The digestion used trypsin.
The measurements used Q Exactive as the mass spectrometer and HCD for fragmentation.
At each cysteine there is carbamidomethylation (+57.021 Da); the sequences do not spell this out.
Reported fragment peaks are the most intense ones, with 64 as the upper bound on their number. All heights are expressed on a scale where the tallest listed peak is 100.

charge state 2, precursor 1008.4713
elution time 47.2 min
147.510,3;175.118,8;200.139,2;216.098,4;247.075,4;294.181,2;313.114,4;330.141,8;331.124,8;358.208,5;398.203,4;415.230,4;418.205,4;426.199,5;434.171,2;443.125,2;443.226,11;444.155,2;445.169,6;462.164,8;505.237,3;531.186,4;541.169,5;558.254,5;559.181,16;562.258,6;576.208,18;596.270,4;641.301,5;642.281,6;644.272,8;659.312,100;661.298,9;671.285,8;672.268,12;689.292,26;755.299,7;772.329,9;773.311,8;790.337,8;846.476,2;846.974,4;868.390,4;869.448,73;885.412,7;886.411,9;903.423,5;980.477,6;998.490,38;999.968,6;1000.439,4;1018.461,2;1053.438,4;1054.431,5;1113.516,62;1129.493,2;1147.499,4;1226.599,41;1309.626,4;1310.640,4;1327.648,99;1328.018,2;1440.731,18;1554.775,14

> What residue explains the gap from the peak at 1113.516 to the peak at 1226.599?
The gap comes to 113.083. The residue that fits is leucine or isoleucine (L/I), residue mass 113.084.

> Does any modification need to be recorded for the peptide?
The answer is no.

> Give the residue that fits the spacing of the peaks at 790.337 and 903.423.
The distance between the peaks is 113.086, which fits the residue mass of leucine or isoleucine (L/I), 113.084.

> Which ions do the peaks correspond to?
175.12 [y1] | 418.21 [y3] | 505.24 [y4] | 562.26 [y5] | 659.31 [y6] | 869.45 [y8] | 998.49 [y9] | 1113.52 [y10] | 1226.60 [y11] | 1327.65 [y12] | 1440.73 [y13] | 1554.78 [y14] | 247.08 [b2] | 462.16 [b5] | 576.21 [b6] | 689.29 [b7] | 790.34 [b8] | 903.42 [b9] | 1147.50 [b11] | 641.30 [y6-H2O] | 642.28 [y6-NH3] | 980.48 [y9-H2O] | 1309.63 [y12-H2O] | 444.16 [b5-H2O] | 559.18 [b6-NH3] | 671.29 [b7-H2O] | 672.27 [b7-NH3] | 772.33 [b8-H2O] | 773.31 [b8-NH3] | 885.41 [b9-H2O] | 1000.44 [b10-H2O] | 434.17 [a5] | 661.30 [a7] | 216.10 [SGA internal] | 313.11 [SNE-H2O internal] | 330.14 [SGAN internal] | 331.12 [SNE internal] | 1310.64 [y12-H2O isotope]

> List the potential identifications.
MDSGANITIDEPLPGSNER (secure, 99%)

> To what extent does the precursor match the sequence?
Taking 1008.4706 as the calculated m/z, the error equals +0.7 ppm.

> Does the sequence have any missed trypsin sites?
No missed sites.

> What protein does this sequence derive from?
K Homology domain-containing protein (PSYICH_LOCUS11688, A0A9P0GCQ7), residues 415 to 433.